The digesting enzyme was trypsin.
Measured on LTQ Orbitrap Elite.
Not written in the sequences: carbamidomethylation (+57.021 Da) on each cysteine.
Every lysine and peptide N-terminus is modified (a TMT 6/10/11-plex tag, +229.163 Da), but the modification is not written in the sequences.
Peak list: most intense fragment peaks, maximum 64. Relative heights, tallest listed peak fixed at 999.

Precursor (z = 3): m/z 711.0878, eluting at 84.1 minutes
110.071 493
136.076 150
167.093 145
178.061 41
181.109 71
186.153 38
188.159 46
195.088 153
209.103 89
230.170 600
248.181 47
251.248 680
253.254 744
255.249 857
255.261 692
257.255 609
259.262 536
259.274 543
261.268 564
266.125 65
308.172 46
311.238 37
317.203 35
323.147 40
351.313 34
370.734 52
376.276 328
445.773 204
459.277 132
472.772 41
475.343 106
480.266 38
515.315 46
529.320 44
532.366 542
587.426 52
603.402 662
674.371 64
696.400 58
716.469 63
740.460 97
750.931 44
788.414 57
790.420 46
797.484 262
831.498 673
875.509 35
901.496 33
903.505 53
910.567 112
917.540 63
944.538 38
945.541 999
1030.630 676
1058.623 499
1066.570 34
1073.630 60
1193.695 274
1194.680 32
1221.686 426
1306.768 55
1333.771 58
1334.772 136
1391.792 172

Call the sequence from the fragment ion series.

Precursor m/z = 711.0878, charge = 3+, neutral mass = 2130.242 Da.

In the y series, reading runs from the C-terminus and begins at water plus a proton (19.018):
y1 376.276: +357.258 = K(+229.16)
y2 475.343: +99.067 = V
y3 532.366: +57.023 = G
y4 603.402: +71.036 = A
y5 740.460: +137.058 = H
y6 797.484: +57.024 = G
y7 910.567: +113.083 = L/I
y8 1073.630: +163.063 = Y
Interval from the last y ion to the full peptide (MH+): 1057.62 = a gap, left open

Starting from a proton (1.007), the b series reads from the N-terminus:
b1 587.426: +586.419 = K(+229.16) with the terminal +229.16
b2 716.469: +129.043 = E
b3 831.498: +115.029 = maybe D
b4 945.541: +114.043 = N
b5 1058.623: +113.082 = L/I
b6 1221.686: +163.063 = Y
b7 1334.772: +113.086 = L/I
b8 1391.792: +57.020 = G

Together the steps give KE{115.029}NLYLGHAGVK, with each open stretch written as its mass. L stands for leucine or isoleucine, which have the same mass.

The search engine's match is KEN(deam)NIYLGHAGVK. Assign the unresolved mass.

115.029 = N(deam) (calculated 115.027)
Its calculated mass is 2130.241 Da, and the precursor gives 2130.242.

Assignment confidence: highly likely, 95%
Fragment ions:
* 376.276 = y1 +K
* 475.343 = y2 +V
* 532.366 = y3 +G
* 603.402 = y4 +A
* 740.460 = y5 +H
* 370.734 = y5++
* 797.484 = y6 +G
* 910.567 = y7 +L
* 1073.630 = y8 +Y
* 587.426 = b1 +K
* 716.469 = b2 +E
* 831.498 = b3 +N(deam)
* 945.541 = b4 +N
* 1058.623 = b5 +I
* 1221.686 = b6 +Y
* 1334.772 = b7 +L
* 1391.792 = b8 +G
* 696.400 = b8++
* 917.540 = a4
* 1030.630 = a5
* 1193.695 = a6
* 1306.768 = a7
* 167.093 = internal GH-CO
* 181.109 = internal HA-CO
* 195.088 = internal GH
* 209.103 = internal HA
* 266.125 = internal GHA
* 308.172 = internal LGH
* 323.147 = internal GHAG
* 110.071 = immonium H
* 136.076 = immonium Y
* 230.170 = intact tag